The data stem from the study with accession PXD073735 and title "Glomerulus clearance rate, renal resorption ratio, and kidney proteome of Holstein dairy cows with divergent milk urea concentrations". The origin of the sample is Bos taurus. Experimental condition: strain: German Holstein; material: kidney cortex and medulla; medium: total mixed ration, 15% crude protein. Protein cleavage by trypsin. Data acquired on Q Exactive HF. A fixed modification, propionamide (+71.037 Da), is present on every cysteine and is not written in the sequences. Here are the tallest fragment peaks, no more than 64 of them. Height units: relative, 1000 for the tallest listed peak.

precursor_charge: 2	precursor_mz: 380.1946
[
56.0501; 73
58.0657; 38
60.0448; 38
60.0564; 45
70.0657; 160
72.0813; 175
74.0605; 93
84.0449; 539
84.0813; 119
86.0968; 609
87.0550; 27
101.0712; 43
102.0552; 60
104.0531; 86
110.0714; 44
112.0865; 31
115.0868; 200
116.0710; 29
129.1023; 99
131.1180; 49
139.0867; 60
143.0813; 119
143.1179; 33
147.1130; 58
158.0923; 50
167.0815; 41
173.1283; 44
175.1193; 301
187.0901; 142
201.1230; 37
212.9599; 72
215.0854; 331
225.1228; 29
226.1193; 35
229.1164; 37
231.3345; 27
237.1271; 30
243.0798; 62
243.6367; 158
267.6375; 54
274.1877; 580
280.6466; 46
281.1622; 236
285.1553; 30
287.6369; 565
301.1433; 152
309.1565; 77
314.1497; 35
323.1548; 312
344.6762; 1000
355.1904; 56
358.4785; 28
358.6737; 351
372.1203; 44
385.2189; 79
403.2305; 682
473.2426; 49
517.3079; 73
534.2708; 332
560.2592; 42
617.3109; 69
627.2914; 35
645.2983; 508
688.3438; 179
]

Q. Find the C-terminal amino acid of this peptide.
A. Arginine (R).

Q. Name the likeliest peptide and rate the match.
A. AAT[Dehydrated]MEVR
Est. probability: 90%

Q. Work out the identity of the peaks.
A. 175.1193 (y1), 274.1877 (y2), 403.2305 (y3), 534.2708 (y4), 267.6375 (y4(2+)), 617.3109 (y5), 309.1565 (y5(2+)), 688.3438 (y6), 344.6762 (y6(2+)), 143.0813 (b2), 226.1193 (b3), 158.0923 (y1-NH3), 385.2189 (y3-H2O), 115.0868 (a2), 187.0901 (T[Dehydrated]M-CO internal), 201.1230 (EV-CO internal), 215.0854 (T[Dehydrated]M internal), 229.1164 (EV internal), 72.0813 (imm(V)), 84.0449 (imm(E-H2O)), 102.0552 (imm(E)), 104.0531 (imm(M)), 112.0865 (imm(R-NH3))

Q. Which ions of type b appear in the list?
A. b2 and b3.

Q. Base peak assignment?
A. m/z: 344.6762 | Ion: y6(2+) | Description: the last 6 residues (ATMEVR), charge 2+

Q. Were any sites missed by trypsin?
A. There are none.

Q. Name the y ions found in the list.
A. y1, y2, y3, y4, y5 and y6.